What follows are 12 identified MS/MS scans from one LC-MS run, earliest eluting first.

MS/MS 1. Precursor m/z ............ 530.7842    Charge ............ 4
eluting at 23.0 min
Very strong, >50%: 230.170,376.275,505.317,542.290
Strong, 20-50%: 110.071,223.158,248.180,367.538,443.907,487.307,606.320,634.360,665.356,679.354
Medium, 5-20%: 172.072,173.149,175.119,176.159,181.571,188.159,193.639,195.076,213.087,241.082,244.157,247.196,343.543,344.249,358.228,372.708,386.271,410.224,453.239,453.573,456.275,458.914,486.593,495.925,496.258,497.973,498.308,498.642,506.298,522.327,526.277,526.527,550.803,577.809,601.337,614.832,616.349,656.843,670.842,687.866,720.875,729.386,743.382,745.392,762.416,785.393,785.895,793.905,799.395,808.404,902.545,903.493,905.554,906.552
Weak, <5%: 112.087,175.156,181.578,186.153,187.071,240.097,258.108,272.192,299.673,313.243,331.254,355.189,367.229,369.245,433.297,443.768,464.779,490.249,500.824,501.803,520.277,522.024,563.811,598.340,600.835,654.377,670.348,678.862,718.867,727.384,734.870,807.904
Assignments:
immonium R-NH3	112.087
internal DA	187.071
b(1)^2	193.639
tag ion	230.170
internal EQ-H2O	240.097
y(2)-H2O^2	244.157
internal EQ	258.108
b(8)^3	367.538
y(4)-H2O^2	372.708
y(1)	376.275
b(1)	386.271
b(10)^3	410.224
b(11)^3	453.239
b(11)^3 iso1	453.573
b(2)-NH3	456.275
b(6)^2	464.779
y(2)-H2O	487.307
b(12)^3	495.925
b(12)^3 iso1	496.258
y(2)	505.317
precursor-NH3^4	526.277
precursor-NH3^4 iso1	526.527
b(8)-NH3^2	542.290
b(8)^2	550.803
b(9)-NH3^2	577.809
b(10)-NH3^2	606.320
b(10)^2	614.832
y(3)-H2O	616.349
y(3)	634.360
b(4)-NH3	654.377
b(11)-H2O^2	670.348
b(11)-NH3^2	670.842
b(11)^2	679.354
b(12)-NH3^2	734.870
b(12)^2	743.382
y(4)-NH3	745.392
y(4)	762.416
b(13)-NH3^2	799.395
b(13)^2	807.904
b(13)^2 iso1	808.404
Ranked matches:
#1 [+229.1629]-RSPTTRGDAGEQEEK[+229.1629] as its M+1 isotope, high
Theoretical neutral mass: 2118.1071 Da
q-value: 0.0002
Source protein: Uncharacterized protein KIAA0513 (Kiaa0513, Q8R0A7)
Location: 318-332

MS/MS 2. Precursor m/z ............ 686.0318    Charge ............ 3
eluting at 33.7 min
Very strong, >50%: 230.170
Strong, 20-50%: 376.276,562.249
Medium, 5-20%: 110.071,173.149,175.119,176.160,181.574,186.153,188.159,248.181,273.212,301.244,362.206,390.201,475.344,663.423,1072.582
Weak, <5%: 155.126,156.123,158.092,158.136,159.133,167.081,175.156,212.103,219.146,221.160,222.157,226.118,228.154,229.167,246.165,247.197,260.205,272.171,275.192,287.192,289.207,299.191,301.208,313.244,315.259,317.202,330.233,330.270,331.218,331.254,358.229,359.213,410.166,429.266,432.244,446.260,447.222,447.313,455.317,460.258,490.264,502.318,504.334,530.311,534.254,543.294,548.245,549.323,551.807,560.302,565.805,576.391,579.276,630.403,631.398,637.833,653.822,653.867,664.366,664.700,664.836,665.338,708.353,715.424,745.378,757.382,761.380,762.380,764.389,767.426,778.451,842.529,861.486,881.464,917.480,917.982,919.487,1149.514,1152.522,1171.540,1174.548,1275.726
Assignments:
tag ion	230.170
a(1)	362.206
y(1)	376.276
b(1)	390.201
b(2)	447.222
b(4)^2	460.258
y(2)	475.344
internal GDK[+229.1629]	530.311
a(3)	534.254
b(3)	562.249
b(6)^2	565.805
y(3)	576.391
y(4)	663.423
precursor-CH4SO^3	664.366
precursor-CH4SO^3 iso1	664.700
y(5)	778.451
y(6)-CH4SO	861.486
y(8)-CH4SO	1072.582
Ranked matches:
#1 [+229.1629]-C[+57.0215]GDK[+229.1629]PNM[+15.9949]DSTVK[+229.1629] as its M+1 isotope, high
Theoretical neutral mass: 2054.0745 Da
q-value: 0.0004
Source protein: Elongator complex protein 1 (Elp1, Q7TT37)
Location: 451-462

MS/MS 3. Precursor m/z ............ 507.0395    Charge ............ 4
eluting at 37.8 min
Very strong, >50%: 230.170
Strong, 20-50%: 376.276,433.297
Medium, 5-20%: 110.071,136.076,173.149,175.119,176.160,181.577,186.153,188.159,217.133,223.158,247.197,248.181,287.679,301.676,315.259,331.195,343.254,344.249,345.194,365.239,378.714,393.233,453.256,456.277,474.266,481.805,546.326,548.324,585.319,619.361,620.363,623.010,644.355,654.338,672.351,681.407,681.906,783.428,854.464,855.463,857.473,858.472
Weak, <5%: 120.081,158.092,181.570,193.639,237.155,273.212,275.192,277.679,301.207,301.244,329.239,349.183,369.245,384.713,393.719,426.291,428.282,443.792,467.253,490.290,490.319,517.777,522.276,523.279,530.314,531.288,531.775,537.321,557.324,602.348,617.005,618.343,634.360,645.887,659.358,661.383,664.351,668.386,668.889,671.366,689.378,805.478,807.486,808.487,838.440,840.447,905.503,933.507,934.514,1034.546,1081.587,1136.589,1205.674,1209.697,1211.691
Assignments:
immonium F	120.081
b(1)^2	193.639
tag ion	230.170
b(2)^2	237.155
b(3)^2	301.676
b(4)^2	345.194
y(1)	376.276
b(5)-H2O^2	384.713
b(5)^2	393.719
y(2)	433.297
b(2)-NH3	456.277
b(6)^2	467.253
y(5)^2	481.805
y(3)-H2O	530.314
b(10)^3	531.288
b(7)^2	531.775
y(6)-H2O^2	537.321
y(6)^2	546.326
y(3)	548.324
b(3)-NH3	585.319
b(3)	602.348
internal EGK[+229.1629]N[+0.9840]	659.358
a(4)	661.383
y(8)^2	668.386
y(8)^2 iso1	668.889
b(4)-H2O	671.366
b(4)-NH3	672.351
b(4)	689.378
a(6)	905.503
b(6)	933.507
b(6) iso1	934.514
Ranked matches:
#1 [+229.1629]-RSESPFEGK[+229.1629]N[+0.9840]GK[+229.1629] as its M+1 isotope, fairly high
Theoretical neutral mass: 2023.1307 Da
Source protein: Microtubule-associated protein 1B (Map1b, P14873)
Location: 1419-1430

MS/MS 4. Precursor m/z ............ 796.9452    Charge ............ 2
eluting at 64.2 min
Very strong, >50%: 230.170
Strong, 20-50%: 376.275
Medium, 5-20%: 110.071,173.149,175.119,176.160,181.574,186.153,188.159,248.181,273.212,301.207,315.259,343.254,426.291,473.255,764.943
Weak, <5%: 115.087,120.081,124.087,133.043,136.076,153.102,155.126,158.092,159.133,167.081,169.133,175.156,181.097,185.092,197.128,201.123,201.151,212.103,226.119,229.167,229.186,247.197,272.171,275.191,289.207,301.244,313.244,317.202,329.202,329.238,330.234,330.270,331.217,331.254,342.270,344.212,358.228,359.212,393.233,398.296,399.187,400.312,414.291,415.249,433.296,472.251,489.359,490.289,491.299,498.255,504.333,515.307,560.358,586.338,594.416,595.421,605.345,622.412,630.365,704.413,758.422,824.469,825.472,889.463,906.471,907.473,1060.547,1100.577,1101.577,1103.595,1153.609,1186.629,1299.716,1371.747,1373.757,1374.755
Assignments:
tag ion	230.170
a(1)	315.259
b(1)	343.254
y(1)	376.275
internal PVSD	399.187
b(2)-CH4SO	426.291
b(2)	490.289
y(2)	491.299
internal PVSDV	498.255
y(3)	605.345
b(4)-CH4SO	622.412
y(4)	704.413
b(6)-CH4SO	824.469
b(6)-CH4SO iso1	825.472
y(6)	906.471
y(6) iso1	907.473
b(8)	1101.577
Ranked matches:
#1 [+229.1629]-LM[+15.9949]PVSDVNDK[+229.1629] as its M+1 isotope, high
Theoretical neutral mass: 1590.8693 Da
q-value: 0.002
Source protein: Amidophosphoribosyltransferase (Ppat, Q8CIH9)
Location: 211-220

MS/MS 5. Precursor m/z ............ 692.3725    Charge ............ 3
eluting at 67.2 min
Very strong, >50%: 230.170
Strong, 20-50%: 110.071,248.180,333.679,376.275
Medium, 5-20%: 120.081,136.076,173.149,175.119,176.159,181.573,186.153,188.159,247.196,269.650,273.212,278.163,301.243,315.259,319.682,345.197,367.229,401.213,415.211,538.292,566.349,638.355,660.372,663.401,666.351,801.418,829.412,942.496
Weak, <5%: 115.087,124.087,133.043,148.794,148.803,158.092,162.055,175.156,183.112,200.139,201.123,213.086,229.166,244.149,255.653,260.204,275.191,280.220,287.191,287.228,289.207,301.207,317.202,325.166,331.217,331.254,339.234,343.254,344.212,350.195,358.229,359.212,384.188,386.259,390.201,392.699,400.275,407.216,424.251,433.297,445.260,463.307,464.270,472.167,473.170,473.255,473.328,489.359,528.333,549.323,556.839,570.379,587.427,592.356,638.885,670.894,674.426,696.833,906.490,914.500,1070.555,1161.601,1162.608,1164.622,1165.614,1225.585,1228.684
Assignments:
immonium H	110.071
immonium Y	136.076
tag ion	230.170
b(3)^2	269.650
b(4)-NH3^2	325.166
b(4)^2	333.679
a(1)	339.234
b(1)	367.229
y(1)	376.275
b(5)^2	415.211
b(2)	424.251
b(3)	538.292
y(2)-NH3	549.323
y(2)	566.349
a(4)	638.355
y(3)	663.401
b(4)	666.351
a(5)	801.418
b(5)	829.412
y(5)	906.490
a(6)	914.500
b(6)	942.496
b(7)	1070.555
y(8)-H2O	1228.684
Ranked matches:
#1 [+229.1629]-HGNQYIQVNEPW[+3.9949]K[+229.1629], fairly high
Theoretical neutral mass: 2074.1002 Da
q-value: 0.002
Source protein: Methionine--tRNA ligase, cytoplasmic (Mars1, Q68FL6)
Location: 716-728

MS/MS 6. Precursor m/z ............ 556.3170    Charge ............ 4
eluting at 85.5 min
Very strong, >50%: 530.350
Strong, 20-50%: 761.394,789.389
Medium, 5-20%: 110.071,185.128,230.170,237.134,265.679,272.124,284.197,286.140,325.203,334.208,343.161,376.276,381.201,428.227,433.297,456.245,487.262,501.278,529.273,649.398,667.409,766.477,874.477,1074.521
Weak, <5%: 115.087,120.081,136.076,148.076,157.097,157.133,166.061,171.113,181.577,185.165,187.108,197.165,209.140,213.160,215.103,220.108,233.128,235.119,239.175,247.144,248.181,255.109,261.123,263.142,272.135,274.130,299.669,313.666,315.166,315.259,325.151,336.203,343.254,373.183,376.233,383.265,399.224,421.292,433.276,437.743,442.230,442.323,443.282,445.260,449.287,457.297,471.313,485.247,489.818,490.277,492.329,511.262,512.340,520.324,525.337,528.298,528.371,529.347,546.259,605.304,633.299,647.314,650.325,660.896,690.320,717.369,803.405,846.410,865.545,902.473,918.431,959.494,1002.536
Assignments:
immonium H	110.071
immonium Y	136.076
b(2)	157.097
internal AI-CO	157.133
internal LG	171.113
internal AI	185.128
internal IV-CO	185.165
internal VD-CO	187.108
internal VH-CO	209.140
internal IV	213.160
internal VD	215.103
tag ion	230.170
internal PY-CO	233.128
internal HP	235.119
internal VH	237.134
internal PY	261.123
y(3)^2	265.679
b(3)	272.124
internal DR	272.135
internal VAI	284.197
internal LGD	286.140
b(6)^2	313.666
y(4)^2	334.208
internal VVH	336.203
internal GDVA	343.161
internal DRT	373.183
y(1)	376.276
internal VAIV	383.265
internal DVAI	399.224
b(4)	428.227
y(6)^2	433.276
y(2)	433.297
internal IVVH	449.287
y(7)^2	489.818
a(5)	501.278
b(5)-H2O	511.262
y(3)-H2O	512.340
y(8)^2	525.337
b(5)	529.273
y(3)	530.350
internal PYLGD	546.259
y(4)-H2O	649.398
y(11)^2	660.896
y(4)	667.409
a(7)	761.394
y(5)	766.477
b(7)	789.389
y(6)	865.545
a(8)	874.477
b(8)	902.473
b(9)	959.494
b(10)	1074.521
Ranked matches:
#1 GVDRTPYLGDVAIVVHPGK[+229.1629], high
Theoretical neutral mass: 2221.2422 Da
Source protein: Dihydropyrimidinase-related protein 5 (Dpysl5, Q9EQF6)
Location: 486-504

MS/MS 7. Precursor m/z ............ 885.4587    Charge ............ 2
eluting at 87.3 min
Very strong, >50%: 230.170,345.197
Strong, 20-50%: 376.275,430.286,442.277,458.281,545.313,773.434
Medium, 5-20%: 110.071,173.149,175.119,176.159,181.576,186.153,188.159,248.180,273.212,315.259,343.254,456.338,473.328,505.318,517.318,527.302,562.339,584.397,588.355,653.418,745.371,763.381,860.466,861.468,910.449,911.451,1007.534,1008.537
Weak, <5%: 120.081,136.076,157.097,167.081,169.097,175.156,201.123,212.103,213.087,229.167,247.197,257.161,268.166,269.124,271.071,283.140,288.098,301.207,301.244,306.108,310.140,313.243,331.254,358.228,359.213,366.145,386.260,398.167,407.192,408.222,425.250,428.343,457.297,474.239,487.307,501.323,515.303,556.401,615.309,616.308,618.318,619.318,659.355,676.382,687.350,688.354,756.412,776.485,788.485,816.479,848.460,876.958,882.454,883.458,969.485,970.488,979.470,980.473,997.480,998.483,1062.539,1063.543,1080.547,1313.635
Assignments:
immonium F	120.081
internal IS	201.123
internal PN	212.103
tag ion	230.170
internal PNG	269.124
internal SW[+31.9898]-H2O	288.098
internal SW[+31.9898]	306.108
b(1)	345.197
internal W[+31.9898]F	366.145
y(1)	376.275
internal PNGE	398.167
a(2)	430.286
b(2)	458.281
y(2)-H2O	487.307
y(2)	505.318
a(3)	517.318
b(3)-H2O	527.302
b(3)	545.313
y(3)	562.339
y(4)-NH3	659.355
y(4)	676.382
b(4)-H2O	745.371
y(5)-NH3	756.412
b(4)	763.381
y(5)	773.434
y(6)	860.466
a(5)	882.454
b(5)	910.449
a(6)	969.485
a(6) iso1	970.488
b(6)-H2O	979.470
b(6)	997.480
b(6) iso1	998.483
y(7)	1007.534
Ranked matches:
#1 [+229.1629]-DISW[+31.9898]FSPNGEK[+229.1629], fairly high
Theoretical neutral mass: 1768.9038 Da
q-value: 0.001
Source protein: Neural cell adhesion molecule 1 (Ncam1, P13595)
Location: 51-61

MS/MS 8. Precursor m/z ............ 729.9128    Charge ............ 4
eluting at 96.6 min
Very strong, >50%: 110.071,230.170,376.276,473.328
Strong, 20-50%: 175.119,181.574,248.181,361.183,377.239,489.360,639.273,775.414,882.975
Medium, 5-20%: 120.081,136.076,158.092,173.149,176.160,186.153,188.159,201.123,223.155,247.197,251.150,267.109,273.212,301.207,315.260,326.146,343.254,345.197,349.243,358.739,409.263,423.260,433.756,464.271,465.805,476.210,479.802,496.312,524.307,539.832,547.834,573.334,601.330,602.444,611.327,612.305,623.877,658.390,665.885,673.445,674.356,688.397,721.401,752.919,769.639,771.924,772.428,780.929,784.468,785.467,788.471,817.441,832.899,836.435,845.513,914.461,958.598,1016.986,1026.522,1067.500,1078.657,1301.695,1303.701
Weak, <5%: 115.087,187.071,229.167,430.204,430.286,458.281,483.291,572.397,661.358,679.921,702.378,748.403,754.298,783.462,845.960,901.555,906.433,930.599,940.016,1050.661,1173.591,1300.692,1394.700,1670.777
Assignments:
immonium H	110.071
immonium F	120.081
tag ion	230.170
b(2)^2	358.739
y(1)	376.276
b(3)^2	423.260
y(2)	473.328
b(4)^2	479.802
y(3)	572.397
b(8)^2	665.885
y(4)	673.445
b(9)-H2O^2	721.401
b(16)^3	748.403
b(10)-H2O^2	771.924
b(10)-H2O^2 iso1	772.428
b(10)^2	780.929
y(5)	788.471
b(3)	845.513
b(12)^2	882.975
y(6)	901.555
a(4)	930.599
b(4)	958.598
Ranked matches:
#1 [+229.1629]-K[+229.1629]EELPTSSETFGLHIDTVPK[+229.1629] as its M+1 isotope, high
Theoretical neutral mass: 2914.6260 Da
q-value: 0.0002
Source protein: PHD finger protein 20-like protein 1 (Phf20l1, Q8CCJ9)
Location: 230-249

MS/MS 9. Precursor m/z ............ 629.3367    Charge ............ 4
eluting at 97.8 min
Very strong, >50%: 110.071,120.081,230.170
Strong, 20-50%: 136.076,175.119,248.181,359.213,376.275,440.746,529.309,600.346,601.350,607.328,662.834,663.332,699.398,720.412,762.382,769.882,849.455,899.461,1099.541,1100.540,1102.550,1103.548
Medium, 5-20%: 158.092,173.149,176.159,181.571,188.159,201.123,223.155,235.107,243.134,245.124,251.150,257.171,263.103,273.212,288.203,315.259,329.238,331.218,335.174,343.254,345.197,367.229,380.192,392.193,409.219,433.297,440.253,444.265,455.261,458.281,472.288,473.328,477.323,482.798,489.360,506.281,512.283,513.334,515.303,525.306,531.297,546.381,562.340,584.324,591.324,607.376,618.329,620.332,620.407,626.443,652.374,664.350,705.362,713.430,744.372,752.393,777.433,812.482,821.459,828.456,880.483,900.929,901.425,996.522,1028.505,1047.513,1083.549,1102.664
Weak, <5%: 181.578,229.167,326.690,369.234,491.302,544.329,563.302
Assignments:
immonium H	110.071
immonium Y	136.076
tag ion	230.170
b(1)	329.238
y(1)	376.275
y(2)	433.297
b(2)	444.265
b(3)	531.297
y(3)-H2O	544.329
y(3)	562.340
b(4)	618.329
y(4)	699.398
b(5)	705.362
b(6)-H2O	744.372
b(6)	762.382
y(5)	812.482
b(15)-H2O^2	899.461
b(9)	1047.513
Ranked matches:
#1 [+229.1629]-VDSSSGLGDYLELHIHQ[+0.9840]GK[+229.1629], high
Theoretical neutral mass: 2513.3168 Da
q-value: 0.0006
Source protein: Neurexin-1 (Nrxn1, Q9CS84)
Location: 1175-1193

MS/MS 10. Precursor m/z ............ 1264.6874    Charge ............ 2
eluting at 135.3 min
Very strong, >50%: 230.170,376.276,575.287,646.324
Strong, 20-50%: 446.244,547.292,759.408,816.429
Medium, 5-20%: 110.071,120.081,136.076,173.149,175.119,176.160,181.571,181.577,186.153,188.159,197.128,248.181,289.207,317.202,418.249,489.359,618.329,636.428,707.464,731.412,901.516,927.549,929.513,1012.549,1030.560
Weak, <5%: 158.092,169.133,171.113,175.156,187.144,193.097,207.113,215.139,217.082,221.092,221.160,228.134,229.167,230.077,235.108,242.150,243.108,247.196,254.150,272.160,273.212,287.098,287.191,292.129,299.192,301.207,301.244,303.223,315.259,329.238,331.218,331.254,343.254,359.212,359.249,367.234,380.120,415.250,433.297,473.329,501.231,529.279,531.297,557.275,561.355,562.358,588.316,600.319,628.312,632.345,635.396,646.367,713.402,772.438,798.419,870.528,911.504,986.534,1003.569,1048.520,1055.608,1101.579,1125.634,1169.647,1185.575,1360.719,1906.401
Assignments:
immonium F	120.081
immonium Y	136.076
internal LG	171.113
internal LT-CO	187.144
internal GY-CO	193.097
internal LT-H2O	197.128
internal YA-CO	207.113
internal LT	215.139
internal TD	217.082
internal GY	221.092
internal DN	230.077
tag ion	230.170
internal YA	235.108
internal ALG	242.150
internal NGA	243.108
internal GLT-H2O	254.150
internal GLT	272.160
internal DNG	287.098
a(1)	289.207
internal AGY	292.129
b(1)	317.202
y(1)-NH3	359.249
y(1)	376.276
a(2)	418.249
b(2)	446.244
y(2)	489.359
a(3)	547.292
b(3)-H2O	557.275
b(3)	575.287
a(4)	618.329
b(4)-H2O	628.312
y(3)	636.428
b(4)	646.324
y(4)	707.464
a(5)	731.412
b(5)	759.408
b(6)-H2O	798.419
b(6)	816.429
y(5)	870.528
a(7)	901.516
b(7)-H2O	911.504
y(6)	927.549
b(7)	929.513
b(8)-H2O	1012.549
b(8)	1030.560
y(8)	1055.608
b(9)-H2O	1125.634
y(9)	1169.647
Ranked matches:
#1 [+229.1629]-SEEALGLTITDNGAGYAFIK[+229.1629], fairly high
#2 [+229.1629]-TEDALGLTITDNGAGYAFIK[+229.1629], very low
More than one peptide fits the precursor and some of the fragments.
Theoretical neutral mass: 2527.3576 Da
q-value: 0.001
Source protein: PDZ domain-containing protein GIPC1 (Gipc1, Q9Z0G0)
Location: 139-158

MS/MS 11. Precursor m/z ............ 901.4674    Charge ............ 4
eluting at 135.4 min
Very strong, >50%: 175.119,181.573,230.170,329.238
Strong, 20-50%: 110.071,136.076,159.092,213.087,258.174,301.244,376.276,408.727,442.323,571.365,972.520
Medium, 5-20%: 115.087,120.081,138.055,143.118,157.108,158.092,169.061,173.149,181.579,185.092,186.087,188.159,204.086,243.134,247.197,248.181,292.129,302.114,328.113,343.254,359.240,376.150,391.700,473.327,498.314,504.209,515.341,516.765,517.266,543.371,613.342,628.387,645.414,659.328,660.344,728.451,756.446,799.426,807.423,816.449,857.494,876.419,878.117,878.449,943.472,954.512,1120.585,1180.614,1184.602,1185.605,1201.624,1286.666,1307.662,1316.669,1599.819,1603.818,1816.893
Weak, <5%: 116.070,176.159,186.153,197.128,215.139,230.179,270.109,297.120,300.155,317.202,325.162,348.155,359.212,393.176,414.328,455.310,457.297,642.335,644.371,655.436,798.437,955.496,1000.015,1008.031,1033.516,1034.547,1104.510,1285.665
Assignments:
immonium Y	136.076
y(1)-H2O	157.108
y(1)-NH3	158.092
immonium W	159.092
y(1)	175.119
internal DP-CO	185.092
internal GQ	186.087
internal DP	213.087
internal IE-CO	215.139
tag ion	230.170
internal IE	243.134
y(4)^2	258.174
internal YQ	292.129
internal IEG	300.155
a(1)	301.244
internal DW	302.114
internal DPD	328.113
b(1)	329.238
internal PDY	376.150
y(6)^2	408.727
a(2)	414.328
b(2)	442.323
y(4)-NH3	498.314
internal PDYQ	504.209
y(4)	515.341
y(8)^2	516.765
y(8)^2 iso1	517.266
a(3)	543.371
b(3)	571.365
y(5)-NH3	613.342
b(4)	628.387
y(11)^2	659.328
a(5)	728.451
b(5)	756.446
y(6)-H2O	798.437
y(6)-NH3	799.426
y(6)	816.449
b(6)	857.494
b(7)-H2O	954.512
b(7)-NH3	955.496
b(7)	972.520
b(9)	1184.602
b(9) iso1	1185.605
b(21)^2	1285.665
Ranked matches:
#1 [+229.1629]-VIEGQTDPDYQLLGQRLEGLDTDWDALRR as its M+1 isotope, fairly high
Theoretical neutral mass: 3600.8375 Da
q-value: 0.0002
Source protein: Spectrin beta chain, erythrocytic (Sptb, P15508)
Location: 1119-1147

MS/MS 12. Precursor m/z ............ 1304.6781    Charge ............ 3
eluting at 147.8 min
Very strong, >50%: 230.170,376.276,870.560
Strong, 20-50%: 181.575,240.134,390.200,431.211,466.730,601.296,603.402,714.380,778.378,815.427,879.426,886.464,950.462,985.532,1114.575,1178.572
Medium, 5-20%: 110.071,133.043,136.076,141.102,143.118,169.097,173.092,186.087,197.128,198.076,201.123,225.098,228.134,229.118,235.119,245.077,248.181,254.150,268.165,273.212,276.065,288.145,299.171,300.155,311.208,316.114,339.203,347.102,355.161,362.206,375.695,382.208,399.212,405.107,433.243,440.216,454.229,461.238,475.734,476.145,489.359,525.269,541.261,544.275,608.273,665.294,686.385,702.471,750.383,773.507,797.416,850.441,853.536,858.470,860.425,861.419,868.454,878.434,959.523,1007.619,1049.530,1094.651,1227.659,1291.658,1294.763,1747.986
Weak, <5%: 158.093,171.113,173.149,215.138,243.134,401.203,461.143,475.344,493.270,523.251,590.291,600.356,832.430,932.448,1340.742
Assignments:
immonium H	110.071
immonium C(cam)	133.043
tag ion	230.170
internal PAA	240.134
internal AVP	268.165
internal LNA	299.171
internal AVE	300.155
internal DEA	316.114
internal AVPA	339.203
internal AC[+57.0215]D	347.102
a(1)	362.206
y(1)	376.276
internal PAVN	382.208
b(1)	390.200
internal TAVE	401.203
internal C[+57.0215]DE	405.107
a(2)	433.243
internal PAAVD	454.229
internal NAC[+57.0215]D	461.143
b(2)	461.238
internal AC[+57.0215]DE	476.145
y(2)	489.359
internal PAAVDS	541.261
b(3)-CH4SO	544.275
b(4)-CH4SO	601.296
y(3)	603.402
b(3)	608.273
b(4)	665.294
y(4)	702.471
b(5)-CH4SO	714.380
a(5)	750.383
y(5)	773.507
b(5)	778.378
b(6)-CH4SO	815.427
y(6)-NH3	853.536
b(6)-H2O	861.419
y(6)	870.560
b(6)	879.426
b(7)-CH4SO	886.464
b(7)-H2O	932.448
b(7)	950.462
b(8)-CH4SO	985.532
y(7)	1007.619
b(8)	1049.530
y(8)	1094.651
b(9)-CH4SO	1114.575
b(9)	1178.572
b(10)-CH4SO	1227.659
b(10)	1291.658
y(10)	1294.763
b(11)-CH4SO	1340.742
y(15)	1747.986
Ranked matches:
#1 [+229.1629]-C[+57.0215]AM[+15.9949]GITAVEILNAC[+57.0215]DEAVPAAVDSLSHPAVNLK[+229.1629] as its M+1 isotope, high
Theoretical neutral mass: 3910.0044 Da
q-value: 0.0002
Source protein: WD repeat-containing protein 7 (Wdr7, Q920I9)
Location: 597-629

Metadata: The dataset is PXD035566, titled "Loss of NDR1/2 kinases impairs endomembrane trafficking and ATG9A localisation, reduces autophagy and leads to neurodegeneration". Taxon: Mus musculus. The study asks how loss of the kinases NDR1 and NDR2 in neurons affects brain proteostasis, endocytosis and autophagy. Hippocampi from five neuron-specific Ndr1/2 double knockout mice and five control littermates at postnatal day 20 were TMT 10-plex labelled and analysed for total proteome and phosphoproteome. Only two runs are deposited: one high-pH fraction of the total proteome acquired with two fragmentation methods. Conditions of this sample: strain: C57BL/6J background; material: hippocampus; time: postnatal day 20; extract: total proteome (phospho-enrichment flow-through), high-pH reversed-phase fraction; tmt mix: 5 control and 5 Ndr1/2 double knockout hippocampi; fraction: high-pH fraction 4. Protease used: trypsin. Recorded with HCD fragmentation (instrument: Orbitrap Eclipse).